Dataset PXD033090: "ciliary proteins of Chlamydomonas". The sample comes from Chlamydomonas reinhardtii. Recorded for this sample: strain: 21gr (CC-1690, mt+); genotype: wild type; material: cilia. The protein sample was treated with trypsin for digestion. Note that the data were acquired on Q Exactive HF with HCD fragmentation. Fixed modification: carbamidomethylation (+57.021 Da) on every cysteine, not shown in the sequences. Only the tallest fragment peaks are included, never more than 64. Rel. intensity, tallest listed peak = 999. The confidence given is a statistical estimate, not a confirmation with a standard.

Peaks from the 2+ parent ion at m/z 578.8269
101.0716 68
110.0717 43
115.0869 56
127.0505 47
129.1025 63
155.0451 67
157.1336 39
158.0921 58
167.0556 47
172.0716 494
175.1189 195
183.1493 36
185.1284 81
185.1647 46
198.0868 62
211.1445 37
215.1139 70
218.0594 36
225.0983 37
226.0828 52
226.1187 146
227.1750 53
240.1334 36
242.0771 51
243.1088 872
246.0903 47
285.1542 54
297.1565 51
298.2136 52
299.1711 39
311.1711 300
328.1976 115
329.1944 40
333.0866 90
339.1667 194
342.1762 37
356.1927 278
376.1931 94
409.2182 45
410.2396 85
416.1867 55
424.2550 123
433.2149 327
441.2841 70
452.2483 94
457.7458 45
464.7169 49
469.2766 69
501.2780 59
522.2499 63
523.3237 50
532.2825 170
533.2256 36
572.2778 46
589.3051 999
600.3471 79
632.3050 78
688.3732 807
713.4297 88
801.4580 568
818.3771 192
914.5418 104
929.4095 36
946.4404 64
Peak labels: 155.0451 b2-NH3; 157.1336 internal AL-CO; 158.0921 y1-NH3; 172.0716 b2; 175.1189 y1; 185.1284 internal AL; 215.1139 a3; 225.0983 b3-H2O; 226.0828 b3-NH3; 227.1750 internal LL; 243.1088 b3; 298.2136 internal ALL; 299.1711 internal NAL; 328.1976 a4; 339.1667 b4-NH3; 356.1927 b4; 376.1931 y4; 416.1867 y5-NH3; 433.2149 y5; 441.2841 a5; 452.2483 b5-NH3; 469.2766 b5; 532.2825 y6; 572.2778 y7-NH3; 589.3051 y7; 688.3732 y8; 801.4580 y9; 914.5418 y10
Rank 1: GNALLVGVGGSGR 0.99
Elemental formula: C48H85N17O16 | Precursor error: +2.8 ppm | Bond coverage: 9 of 12 | Order not shown by the fragments: G1-N2, G10-G12